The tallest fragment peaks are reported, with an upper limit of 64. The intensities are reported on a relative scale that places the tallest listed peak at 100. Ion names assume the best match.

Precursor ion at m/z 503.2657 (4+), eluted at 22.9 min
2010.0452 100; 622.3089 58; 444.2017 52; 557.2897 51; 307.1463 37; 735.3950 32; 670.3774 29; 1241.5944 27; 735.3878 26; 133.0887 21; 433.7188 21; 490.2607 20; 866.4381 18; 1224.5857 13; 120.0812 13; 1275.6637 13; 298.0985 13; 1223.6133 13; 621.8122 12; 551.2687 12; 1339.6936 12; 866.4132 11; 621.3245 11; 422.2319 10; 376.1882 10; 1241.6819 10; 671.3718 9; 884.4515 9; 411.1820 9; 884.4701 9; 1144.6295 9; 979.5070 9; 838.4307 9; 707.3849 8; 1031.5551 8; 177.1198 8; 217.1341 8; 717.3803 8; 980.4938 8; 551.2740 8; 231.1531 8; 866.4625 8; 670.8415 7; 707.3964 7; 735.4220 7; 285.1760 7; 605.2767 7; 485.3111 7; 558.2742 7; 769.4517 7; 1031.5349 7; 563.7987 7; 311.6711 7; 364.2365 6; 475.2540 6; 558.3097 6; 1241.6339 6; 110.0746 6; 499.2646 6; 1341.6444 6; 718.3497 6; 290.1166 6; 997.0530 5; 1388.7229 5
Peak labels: parent+ (2010.0452) | b5+ (622.3089) | y3+ (444.2017) | y4+ (557.2897) | y2+ (307.1463) | y5+ (670.3774) | b10+ (1241.5944) | b6+ (735.3878) | b7++ (433.7188) | b8++ (490.2607) | b7+ (866.4381) | b10-NH3+ (1224.5857) | imm F (120.0812) | y10+ (1275.6637) | internal HC(cam) (298.0985) | b10-H2O+ (1223.6133) | b4+ (551.2687) | b3+ (422.2319) | internal LFD (376.1882) | internal IHC(cam) (411.1820) | y7+ (884.4701) | y9+ (1144.6295) | b8+ (979.5070) | b6-H2O+ (717.3803) | y7-H2O+ (866.4625) | b11++ (670.8415) | a6+ (707.3964) | b5-NH3+ (605.2767) | y6+ (769.4517) | y8+ (1031.5349) | b9++ (563.7987) | internal LIH (364.2365) | internal LFDV (475.2540) | b6-NH3+ (718.3497) | y2-NH3+ (290.1166) | y11+ (1388.7229)
Best hit: QRHEALMLFDVLIHC(cam)K
Posterior probability: 0.99
Runners-up: none
Formula: C89H144N26O23S2 | Matched intensity: 71% | Cleavages seen: 12 of 15 | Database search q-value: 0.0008 | Measured neutral mass: 2009.034 Da | Order not fixed by the main ion series: Q1-H3, C15-K16

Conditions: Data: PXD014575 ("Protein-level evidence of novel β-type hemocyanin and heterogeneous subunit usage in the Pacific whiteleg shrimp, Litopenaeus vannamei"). The sample originates from Penaeus vannamei. Hemolymph hemocyanin dodecamer and hexamer fractions were separated by size-exclusion HPLC, reduced with DTT, alkylated with iodoacetic acid, digested with trypsin and cleaned on Strata-X SPE. Nano C18 LC was run on a TripleTOF 5600 in positive data-dependent acquisition mode. Conditions of this sample: material: hemolymph. Peptides were produced with trypsin as the protease. The measurements were made on TripleTOF 5600.